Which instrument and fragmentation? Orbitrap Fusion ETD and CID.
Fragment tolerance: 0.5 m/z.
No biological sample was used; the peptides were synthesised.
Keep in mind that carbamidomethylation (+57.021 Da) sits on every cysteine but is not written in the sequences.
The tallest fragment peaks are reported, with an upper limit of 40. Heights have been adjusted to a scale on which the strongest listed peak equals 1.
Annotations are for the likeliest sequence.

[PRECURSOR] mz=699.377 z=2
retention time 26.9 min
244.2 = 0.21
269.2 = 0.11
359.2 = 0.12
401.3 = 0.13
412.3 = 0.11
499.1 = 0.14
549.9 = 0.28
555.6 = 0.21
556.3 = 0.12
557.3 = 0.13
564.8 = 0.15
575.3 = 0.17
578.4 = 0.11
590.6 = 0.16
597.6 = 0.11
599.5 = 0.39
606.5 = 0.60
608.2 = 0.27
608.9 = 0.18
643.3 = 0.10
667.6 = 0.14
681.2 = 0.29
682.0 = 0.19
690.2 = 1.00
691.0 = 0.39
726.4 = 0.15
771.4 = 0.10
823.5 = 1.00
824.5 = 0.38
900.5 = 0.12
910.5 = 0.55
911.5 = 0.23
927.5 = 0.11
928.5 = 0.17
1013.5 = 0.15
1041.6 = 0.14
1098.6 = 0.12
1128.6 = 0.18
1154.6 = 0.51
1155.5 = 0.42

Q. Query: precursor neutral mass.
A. 1396.739 Da = 2 × (m/z − 1.00728).

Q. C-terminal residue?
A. Lysine, symbol K.

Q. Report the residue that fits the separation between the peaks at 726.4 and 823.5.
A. It works out to 97.1, which fits proline (P) (residue mass 97.1).

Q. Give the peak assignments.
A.
| m/z | ion |
|---|---|
| 244.2 | y2 +PK |
| 726.4 | y7 |
| 823.5 | y8 +P |
| 412.3 | y8++ |
| 910.5 | y9 +S |
| 1041.6 | y10 +M |
| 1098.6 | y11 +G |
| 549.9 | y11++ |
| 606.5 | y12++ +L |
| 575.3 | b6 |
| 1154.6 | b12 |
| 557.3 | b6-H2O |
| 1013.5 | a11 |
| 690.2 | p-H2O++ |
| 824.5 | y8 iso1 |
| 911.5 | y9 iso1 |
| 1155.5 | b12 iso1 |

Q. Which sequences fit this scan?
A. GELGMSPPGSKIPK
Certainty: firm, 99%
Not ruled out: none close